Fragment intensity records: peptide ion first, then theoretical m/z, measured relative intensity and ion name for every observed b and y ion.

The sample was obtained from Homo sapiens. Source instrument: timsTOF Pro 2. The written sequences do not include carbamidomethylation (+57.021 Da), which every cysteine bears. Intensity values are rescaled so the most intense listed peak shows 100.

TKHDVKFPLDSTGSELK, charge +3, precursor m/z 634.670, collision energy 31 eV
260.20 14 y2
389.24 56 y3
428.74 15 b7^2+
476.27 41 y4
477.26 41 b8^2+
482.24 34 b4
523.77 100 y10^2+
533.29 17 y5
533.81 14 b9^2+
581.30 7 b5
591.32 64 b10^2+
597.31 41 y11^2+
634.34 25 y6
661.35 22 y12^2+
709.40 15 b6
710.89 36 y13^2+
721.37 16 y7
768.40 21 y14^2+
821.91 91 b15^2+
836.40 30 y8
836.93 49 y15^2+
856.47 8 b7
900.98 46 y16^2+
1046.54 16 y10
1193.60 18 y11
1321.70 16 y12
1420.77 26 y13

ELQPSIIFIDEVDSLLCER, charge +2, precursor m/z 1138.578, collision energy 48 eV
371.19 56 b3
464.19 82 y3
781.45 33 b7
991.49 100 y8
1120.53 18 y9

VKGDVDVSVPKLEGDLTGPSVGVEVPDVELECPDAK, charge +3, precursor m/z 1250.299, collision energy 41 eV
430.23 50 y4
590.26 100 y5
614.31 25 b6
1272.58 60 y11
1660.33 30 b32^2+

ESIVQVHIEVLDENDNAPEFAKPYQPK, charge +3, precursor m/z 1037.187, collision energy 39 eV
557.29 13 b5
602.82 100 y10^2+
632.34 33 y5
656.36 13 b6
760.44 80 y6
874.42 56 y15^2+
1066.51 35 b19^2+
1102.53 35 y19^2+
1134.62 25 b10
1227.60 14 y21^2+
1247.70 32 b11
1277.13 13 y22^2+
1341.16 58 y23^2+

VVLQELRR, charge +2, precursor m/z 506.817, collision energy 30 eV
312.23 33 b3
331.22 14 y2
440.29 7 b4
444.30 27 y3
569.33 50 b5
573.35 75 y4
682.41 6 b6
701.41 100 y5
814.49 50 y6
838.51 35 b7
913.56 6 y7

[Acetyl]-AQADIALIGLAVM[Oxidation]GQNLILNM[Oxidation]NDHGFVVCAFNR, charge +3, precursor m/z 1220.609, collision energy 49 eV
313.15 45 b3
428.18 44 b4
507.27 25 y4
541.26 71 b5
612.30 100 b6
667.30 20 y5
725.38 36 b7
791.85 30 y13^2+
838.47 30 b8
865.43 26 y7
895.49 31 b9
905.41 28 y15^2+
1008.57 22 b10
1069.52 5 y9
1075.52 30 y18^2+
1079.61 21 b11
1139.55 5 y19^2+
1168.06 25 y20^2+
1178.68 14 b12
1241.57 20 y21^2+
1291.11 17 y22^2+
1326.63 32 y23^2+
1383.17 23 y24^2+
1411.68 22 y25^2+
1468.22 5 y26^2+
1524.76 5 y27^2+
1560.28 20 y28^2+
1616.83 6 y29^2+
1674.34 23 y30^2+

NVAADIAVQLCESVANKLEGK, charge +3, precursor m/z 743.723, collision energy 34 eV
204.13 42 y2
214.12 46 b2
285.16 30 b3
333.18 19 y3
356.19 20 b4
446.26 40 y4
471.22 28 b5
655.34 8 b7
674.35 61 y12^2+
688.40 52 y6
738.38 62 y13^2+
759.44 21 y7
787.91 10 y14^2+
823.43 58 y15^2+
879.97 19 y16^2+
882.47 19 b9
937.49 85 y17^2+
945.54 17 y9
973.01 81 y18^2+
1008.53 100 y19^2+
1058.06 9 y20^2+
1074.58 21 y10
1234.61 43 y11
1347.69 8 y12
1475.75 8 y13
1645.86 44 y15

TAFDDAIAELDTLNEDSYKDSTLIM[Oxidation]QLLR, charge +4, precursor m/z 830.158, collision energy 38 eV
288.20 67 y2
320.16 22 b3
401.29 32 y3
435.19 14 b4
502.30 14 y8^2+
529.35 100 y4
550.21 7 b5
621.25 20 b6
676.38 91 y5
734.34 30 b7
789.47 20 y6
792.43 64 y13^2+
805.37 29 b8
849.94 25 y14^2+
902.55 7 y7
914.46 29 y15^2+
934.42 17 b9
971.48 31 y16^2+
1003.60 31 y8
1028.03 32 y17^2+
1047.50 20 b10
1056.98 55 b19^2+
1078.55 24 y18^2+
1090.63 22 y9
1136.06 18 y19^2+
1162.53 7 b11
1192.60 26 y20^2+
1205.66 7 y10
1263.57 18 b12
1292.64 7 y22^2+
1333.75 28 y11
1698.87 7 y14

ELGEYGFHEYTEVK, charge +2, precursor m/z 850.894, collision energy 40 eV
243.13 72 b2
246.18 35 y2
300.16 27 b3
375.22 58 y3
429.20 89 b4
476.27 10 y4
592.26 44 b5
639.33 50 y5
649.28 9 b6
768.38 100 y6
796.35 25 b7
905.44 62 y7
933.41 39 b8
1052.50 44 y8
1062.45 17 b9
1109.53 94 y9
1225.52 37 b10
1272.59 66 y10
1326.56 27 b11
1401.63 46 y11
1455.61 10 b12
1458.65 37 y12
1554.67 10 b13

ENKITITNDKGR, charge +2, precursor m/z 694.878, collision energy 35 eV
360.24 42 y3
372.19 36 b3
475.26 25 y4
485.27 57 b4
586.32 88 b5
589.31 56 y5
690.35 85 y6
699.40 19 b6
800.45 62 b7
803.44 58 y7
904.48 100 y8
1017.57 39 y9
1029.52 25 b9
1157.62 27 b10

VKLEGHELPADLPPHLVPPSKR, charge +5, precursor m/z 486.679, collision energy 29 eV
397.21 100 b7^2+
487.30 34 y4
564.34 14 y10^2+
584.35 52 y5
683.42 12 y6
796.50 29 y7
933.56 15 y8

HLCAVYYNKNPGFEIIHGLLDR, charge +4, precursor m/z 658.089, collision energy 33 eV
355.70 49 y6^2+
403.23 60 y3
411.18 8 b3
412.24 40 y7^2+
482.22 17 b4
516.31 38 y4
533.31 39 y9^2+
573.34 68 y5
581.29 30 b5
606.84 57 y10^2+
632.30 31 b10^2+
683.88 100 y12^2+
709.34 9 b12^2+
710.39 64 y6
740.90 25 y13^2+
744.35 32 b6
823.48 60 y7
907.41 42 b7
936.56 8 y8
1021.46 49 b8
1065.61 36 y9
1366.75 18 y12

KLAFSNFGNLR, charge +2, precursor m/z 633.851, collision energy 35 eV
288.20 21 y2
313.22 13 b3
402.25 7 y3
459.27 26 y4
460.29 36 b4
606.34 18 y5
720.38 69 y6
807.41 46 y7
808.44 13 b7
954.48 18 y8
1025.52 100 y9
1138.60 32 y10

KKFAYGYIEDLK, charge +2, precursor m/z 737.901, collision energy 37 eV
257.20 72 b2
260.20 100 y2
375.22 32 y3
404.27 25 b3
475.30 54 b4
504.27 44 y4
638.37 13 b5
837.44 60 y7
1000.50 56 y8
1071.54 44 y9
1215.60 13 b10
1218.60 80 y10
1328.69 53 b11
1346.70 26 y11